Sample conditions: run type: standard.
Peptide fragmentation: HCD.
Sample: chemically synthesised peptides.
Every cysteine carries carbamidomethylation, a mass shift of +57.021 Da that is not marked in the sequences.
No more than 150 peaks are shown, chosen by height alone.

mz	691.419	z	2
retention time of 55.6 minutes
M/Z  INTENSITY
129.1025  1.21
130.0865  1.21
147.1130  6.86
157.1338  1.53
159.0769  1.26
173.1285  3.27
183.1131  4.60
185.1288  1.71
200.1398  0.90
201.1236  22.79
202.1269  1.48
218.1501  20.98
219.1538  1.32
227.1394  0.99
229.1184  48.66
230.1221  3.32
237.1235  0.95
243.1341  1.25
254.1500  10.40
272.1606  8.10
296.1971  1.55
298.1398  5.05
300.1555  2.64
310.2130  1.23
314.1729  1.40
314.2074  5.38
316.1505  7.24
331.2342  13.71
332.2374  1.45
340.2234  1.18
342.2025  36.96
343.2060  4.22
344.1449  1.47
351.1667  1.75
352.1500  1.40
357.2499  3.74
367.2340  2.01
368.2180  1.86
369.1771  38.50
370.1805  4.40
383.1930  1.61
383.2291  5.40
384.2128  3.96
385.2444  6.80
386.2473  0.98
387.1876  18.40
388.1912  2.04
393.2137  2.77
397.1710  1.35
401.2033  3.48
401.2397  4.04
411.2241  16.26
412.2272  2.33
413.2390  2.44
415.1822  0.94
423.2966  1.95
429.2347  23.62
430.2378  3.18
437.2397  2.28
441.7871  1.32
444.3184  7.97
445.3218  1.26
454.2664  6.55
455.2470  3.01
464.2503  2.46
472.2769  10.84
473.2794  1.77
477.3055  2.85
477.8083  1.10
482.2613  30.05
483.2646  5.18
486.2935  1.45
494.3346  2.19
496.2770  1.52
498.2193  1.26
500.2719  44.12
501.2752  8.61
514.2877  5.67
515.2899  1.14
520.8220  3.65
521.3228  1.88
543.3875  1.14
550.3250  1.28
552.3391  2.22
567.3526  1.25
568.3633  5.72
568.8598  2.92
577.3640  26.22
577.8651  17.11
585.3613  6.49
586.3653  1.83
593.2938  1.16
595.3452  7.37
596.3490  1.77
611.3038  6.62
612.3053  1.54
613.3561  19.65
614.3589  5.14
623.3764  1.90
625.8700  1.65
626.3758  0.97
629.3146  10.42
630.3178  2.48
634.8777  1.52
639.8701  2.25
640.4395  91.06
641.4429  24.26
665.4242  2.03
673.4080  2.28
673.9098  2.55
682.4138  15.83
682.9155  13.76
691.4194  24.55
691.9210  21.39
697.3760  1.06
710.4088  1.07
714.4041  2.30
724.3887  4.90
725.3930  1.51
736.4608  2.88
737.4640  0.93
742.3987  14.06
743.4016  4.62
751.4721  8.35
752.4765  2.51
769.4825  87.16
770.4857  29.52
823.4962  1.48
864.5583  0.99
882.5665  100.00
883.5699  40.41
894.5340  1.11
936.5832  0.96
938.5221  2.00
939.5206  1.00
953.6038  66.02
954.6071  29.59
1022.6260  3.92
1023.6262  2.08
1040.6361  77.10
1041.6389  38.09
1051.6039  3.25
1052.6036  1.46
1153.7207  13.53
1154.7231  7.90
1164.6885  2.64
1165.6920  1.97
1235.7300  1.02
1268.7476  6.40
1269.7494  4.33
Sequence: LDLSALEPVLLAK
Probability: 0.99
Mods: none
Chemical formula: C64H112N14O19
Calculated mass: 1380.8228 Da
Explained intensity: 89%
Bond coverage: 12 of 12
Neutral mass: 1380.823 Da
Peaks accounted for:
| m/z | ion |
|---|---|
| 882.5665 | y8 |
| 640.4395 | y6 |
| 769.4825 | y7 |
| 1040.6361 | y10 |
| 953.6038 | y9 |
| 229.1184 | b2 |
| 500.2719 | b5 |
| 883.5699 | y8 isotope |
| 1041.6389 | y10 isotope |
| 342.2025 | b3 |
| 482.2613 | b5-H2O |
| 954.6071 | y9 isotope |
| 770.4857 | y7 isotope |
| 577.3640 | y11++ |
| 691.4194 | p++ |
| 641.4429 | y6 isotope |
| 429.2347 | b4 |
| 201.1236 | a2 |
| 691.9210 | p++ isotope |
| 218.1501 | y2 |
| 613.3561 | b6 |
| 387.1876 | internal-DLSA |
| 577.8651 | y11++ isotope |
| 411.2241 | b4-H2O |
| 682.4138 | p-H2O++ |
| 742.3987 | b7 |
| 682.9155 | p-H2O++ isotope |
| 331.2342 | y3 |
| 1153.7207 | y11 |
| 472.2769 | a5 |
| 254.1500 | internal-LSA-H2O |
| 501.2752 | b5 isotope |
| 751.4721 | y7-H2O |
| 272.1606 | internal-LSA |
| 444.3184 | y4 |
| 1154.7231 | y11 isotope |
| 595.3452 | b6-H2O |
| 316.1505 | internal-DLS |
| 147.1130 | y1 |
| 385.2444 | y7++ |
| 585.3613 | a6 |
| 1268.7476 | y12 |
| 568.3633 | y11-H2O++ |
| 314.2074 | a3 |
| 483.2646 | b5-H2O isotope |
| 614.3589 | b6 isotope |
| 298.1398 | internal-DLS-H2O |
| 724.3887 | b7-H2O |
| 743.4016 | b7 isotope |
| 1269.7494 | y12 isotope |
| 343.2060 | b3 isotope |
| 401.2397 | a4 |
| 1022.6260 | y10-H2O |
| 520.8220 | y10++ |
| 401.2033 | internal-SALE |
| 230.1221 | b2 isotope |
| 1051.6039 | b10 |
| 430.2378 | b4 isotope |
| 568.8598 | y11-H2O++ isotope |
| 477.3055 | y9++ |
| 1164.6885 | b11 |
| 752.4765 | y7-H2O isotope |
| 412.2272 | b4-H2O isotope |
| 714.4041 | a7 |
| 494.3346 | internal-PVLLA |
| 1023.6262 | y10-H2O isotope |
| 388.1912 | internal-DLSA isotope |
| 938.5221 | b9 |
| 1165.6920 | b11 isotope |
| 423.2966 | internal-PVLL |
| 521.3228 | y10++ isotope |
| 586.3653 | a6 isotope |
| 596.3490 | b6-H2O isotope |
| 473.2794 | a5 isotope |
| 185.1288 | internal-AL |
| 625.8700 | y12-H2O++ |
| 157.1338 | internal-AL-CO |
| 634.8777 | y12++ |
| 725.3930 | b7-H2O isotope |
| 202.1269 | a2 isotope |
| 1052.6036 | b10 isotope |
| 332.2374 | y3 isotope |
| 314.1729 | internal-ALE |
| 219.1538 | y2 isotope |
| 441.7871 | y8++ |
| 445.3218 | y4 isotope |
| 159.0769 | internal-SA |
| 243.1341 | internal-LE |
| 310.2130 | internal-PVL |
| 130.0865 | y1-NH3 |
| 129.1025 | y1-H2O |
| 543.3875 | y5 |
| 477.8083 | y9++ isotope |
| 1235.7300 | b12 |
| 939.5206 | b9 isotope |
| 864.5583 | y8-H2O |
| 626.3758 | y12-H2O++ isotope |
| 936.5832 | y9-NH3 |
| 200.1398 | y2-H2O |